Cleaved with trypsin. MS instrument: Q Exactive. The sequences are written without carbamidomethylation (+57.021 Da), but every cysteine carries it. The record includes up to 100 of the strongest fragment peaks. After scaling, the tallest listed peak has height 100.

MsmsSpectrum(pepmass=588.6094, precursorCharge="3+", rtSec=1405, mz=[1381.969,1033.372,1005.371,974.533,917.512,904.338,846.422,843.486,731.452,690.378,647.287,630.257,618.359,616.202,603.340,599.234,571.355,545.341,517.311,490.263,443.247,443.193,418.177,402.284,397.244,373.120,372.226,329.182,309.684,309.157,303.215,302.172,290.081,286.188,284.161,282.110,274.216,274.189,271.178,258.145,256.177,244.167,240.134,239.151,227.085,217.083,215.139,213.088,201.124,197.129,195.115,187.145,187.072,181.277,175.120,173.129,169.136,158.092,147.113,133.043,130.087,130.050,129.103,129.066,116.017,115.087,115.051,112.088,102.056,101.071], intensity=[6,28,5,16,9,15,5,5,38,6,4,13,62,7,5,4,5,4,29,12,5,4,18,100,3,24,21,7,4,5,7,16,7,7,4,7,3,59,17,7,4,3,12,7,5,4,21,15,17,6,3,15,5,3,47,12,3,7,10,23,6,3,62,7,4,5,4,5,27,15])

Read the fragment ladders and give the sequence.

At charge 3+, a precursor m/z of 588.6094 gives a neutral mass of 1762.806 Da.

Beginning at water plus a proton (19.018), read the y ions from the C-terminus:
y1 147.113: +128.095 = K
y2 303.215: +156.102 = R
y3 402.284: +99.069 = V
y4 517.311: +115.027 = D
y5 618.359: +101.048 = T
y6 731.452: +113.093 = L/I
y? 917.512: +186.060 = a gap consistent with W, or A + D, or E + G
y? 974.533: +57.021 = G
How far from the last y ion to MH+? 789.28 = a gap (residues unknown)

Stepping through the b ions from the N-terminus, beginning from a proton (1.007):
b2 258.145: +257.138 = a gap consistent with E + K, or R + T
b3 418.177: +160.032 = C(+57.02)
b5 630.257: +212.080 = a gap consistent with D + P
b? 904.338: +274.081 = a gap consistent with C(+57.02) + N
b? 1033.372: +129.034 = E

Joining the ladders at b 630.257 and y 974.533: 160.03 = C(+57.02)
Joining the ladders at b 904.338 and y 917.512: 57.03 = G

Partial sequence: {257.138}C{212.080}CGGELTDVRK. Mass does not tell L from I, so L stands for either.

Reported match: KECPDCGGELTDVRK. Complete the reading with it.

The gap of 257.138 is KE, calculated 257.138.
The gap of 212.080 is PD, calculated 212.080.
Whole peptide: calculated 1762.798 Da, measured 1762.806.

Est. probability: 0.99
What each peak is:
y3	402.284
y5	618.359
y1-H2O	129.103
y6	731.452
y4	517.311
b9	1033.372
imm E	102.056
int CPD	373.120
imm C(cam)	133.043
b3	418.177
y9	974.533
b8	904.338
b5	630.257
b2-H2O	240.134
y1	147.113
y8	917.512
y2	303.215
y2-NH3	286.188
b2	258.145
int PDCGGE	616.202
y1-NH3	130.087
imm R-NH3	112.088
y5++	309.684